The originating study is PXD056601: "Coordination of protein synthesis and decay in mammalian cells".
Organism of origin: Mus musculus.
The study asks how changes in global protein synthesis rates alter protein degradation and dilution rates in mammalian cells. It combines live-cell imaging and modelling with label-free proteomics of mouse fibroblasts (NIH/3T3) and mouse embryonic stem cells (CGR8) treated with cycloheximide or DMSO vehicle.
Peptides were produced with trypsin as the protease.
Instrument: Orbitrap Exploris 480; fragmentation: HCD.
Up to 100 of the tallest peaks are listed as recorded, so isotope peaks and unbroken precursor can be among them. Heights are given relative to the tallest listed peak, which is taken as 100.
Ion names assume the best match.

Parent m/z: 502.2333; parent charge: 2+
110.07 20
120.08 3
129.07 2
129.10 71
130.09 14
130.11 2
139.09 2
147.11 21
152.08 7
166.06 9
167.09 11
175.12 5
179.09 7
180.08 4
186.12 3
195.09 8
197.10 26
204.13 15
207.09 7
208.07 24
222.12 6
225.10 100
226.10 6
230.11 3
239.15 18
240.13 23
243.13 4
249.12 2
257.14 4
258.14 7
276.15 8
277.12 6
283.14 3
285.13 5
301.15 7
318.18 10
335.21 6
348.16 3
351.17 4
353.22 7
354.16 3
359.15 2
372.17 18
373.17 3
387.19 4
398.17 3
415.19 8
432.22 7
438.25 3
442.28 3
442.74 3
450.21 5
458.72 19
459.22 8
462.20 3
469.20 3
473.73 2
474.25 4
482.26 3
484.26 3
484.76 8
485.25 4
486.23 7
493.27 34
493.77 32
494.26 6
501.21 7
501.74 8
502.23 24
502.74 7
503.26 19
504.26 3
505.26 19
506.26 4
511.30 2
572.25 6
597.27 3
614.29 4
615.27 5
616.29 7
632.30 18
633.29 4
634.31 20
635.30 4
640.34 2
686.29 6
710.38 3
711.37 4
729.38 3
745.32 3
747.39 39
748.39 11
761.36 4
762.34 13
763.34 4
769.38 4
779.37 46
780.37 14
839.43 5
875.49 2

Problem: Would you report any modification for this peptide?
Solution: No reportable modification.

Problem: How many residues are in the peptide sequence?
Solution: It has 9 residues.

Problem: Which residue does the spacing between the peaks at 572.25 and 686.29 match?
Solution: Spacing 114.04 -> asparagine (N), residue mass 114.04.

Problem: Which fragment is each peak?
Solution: 147.11 y1 +K | 204.13 y2 +G | 318.18 y3 +N | 432.22 y4 +N | 632.30 y6 +EA | 779.37 y7 +F | 458.72 y8 2+ +H | 225.10 b2 +SH | 372.17 b3 +F | 572.25 b5 +EA | 686.29 b6 +N | 129.10 y1-H2O | 130.09 y1-NH3 | 186.12 y2-H2O | 301.15 y3-NH3 | 415.19 y4-NH3 | 486.23 y5-NH3 | 614.29 y6-H2O | 615.27 y6-NH3 | 761.36 y7-H2O | 762.34 y7-NH3 | 450.21 y8-NH3 2+ | 207.09 b2-H2O | 354.16 b3-H2O | 197.10 a2 | 502.23 p 2+ | 249.12 internal FE-CO | 257.14 internal HF-CO | 277.12 internal FE | 285.13 internal HF | 348.16 internal FEA | 462.20 internal FEAN | 110.07 imm. H | 120.08 imm. F | 130.11 y1-H2O isotope | 226.10 b2 isotope | 373.17 b3 isotope | 459.22 y8 2+ isotope | 763.34 y7-NH3 isotope | 780.37 y7 isotope

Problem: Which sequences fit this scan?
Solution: SHFEANNGK
ID confidence: 0.99

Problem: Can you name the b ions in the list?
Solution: b2, b3, b5 and b6.

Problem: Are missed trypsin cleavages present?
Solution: None were missed.

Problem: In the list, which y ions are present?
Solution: y1, y2, y3, y4, y6, y7 and y8.

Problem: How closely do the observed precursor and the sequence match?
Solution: Referenced to the computed m/z of 502.2332, the error is +0.1 ppm.